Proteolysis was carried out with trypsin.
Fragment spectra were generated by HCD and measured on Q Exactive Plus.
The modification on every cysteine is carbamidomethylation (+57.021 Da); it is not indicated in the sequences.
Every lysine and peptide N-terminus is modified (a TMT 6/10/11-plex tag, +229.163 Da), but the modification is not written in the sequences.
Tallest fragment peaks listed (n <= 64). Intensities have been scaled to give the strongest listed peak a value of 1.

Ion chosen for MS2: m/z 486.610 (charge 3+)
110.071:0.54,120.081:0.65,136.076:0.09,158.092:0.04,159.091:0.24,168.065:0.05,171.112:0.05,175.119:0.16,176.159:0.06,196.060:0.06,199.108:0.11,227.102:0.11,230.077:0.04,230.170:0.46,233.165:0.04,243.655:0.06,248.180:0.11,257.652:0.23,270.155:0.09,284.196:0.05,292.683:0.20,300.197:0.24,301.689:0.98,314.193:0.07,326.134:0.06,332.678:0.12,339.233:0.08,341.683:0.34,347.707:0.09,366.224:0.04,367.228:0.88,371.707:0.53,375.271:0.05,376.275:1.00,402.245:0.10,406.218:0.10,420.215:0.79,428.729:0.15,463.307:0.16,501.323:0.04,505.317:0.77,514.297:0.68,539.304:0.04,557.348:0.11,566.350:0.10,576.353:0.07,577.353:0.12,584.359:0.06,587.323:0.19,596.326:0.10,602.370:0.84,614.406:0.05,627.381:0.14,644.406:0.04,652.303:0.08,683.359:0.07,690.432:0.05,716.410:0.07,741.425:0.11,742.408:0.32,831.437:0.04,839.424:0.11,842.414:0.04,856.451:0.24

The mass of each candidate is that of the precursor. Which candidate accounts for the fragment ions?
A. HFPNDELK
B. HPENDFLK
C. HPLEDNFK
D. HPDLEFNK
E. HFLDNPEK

E
Match counts for b and y ions: 4 for A, 2 for B, 2 for C, 2 for D and 15 for E.

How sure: 99%
Identified fragments: imm(H) at 110.071, imm(F) at 120.081, internal PE-CO at 199.108, internal PE at 227.102, internal DN at 230.077, whole tag at 230.170, b2^2 at 257.652, y3-H2O^2 at 292.683, y3^2 at 301.689, b3^2 at 314.193, a1 at 339.233, b1 at 367.228, b4^2 at 371.707, y1 at 376.275, b5-NH3^2 at 420.215, b5^2 at 428.729, y2 at 505.317, b2 at 514.297, y3-H2O at 584.359, y3 at 602.370, b3 at 627.381, y4 at 716.410, b4 at 742.408, y5 at 831.437, b5-NH3 at 839.424, b5 at 856.451
Likely co-fragmented peptide: ELDWSGHVQR, charge 3, m/z 485.92; its peaks: y1 at 175.119, y3 at 402.245, y4 at 539.304, b3 at 587.323, y5 at 596.326, y6 at 683.359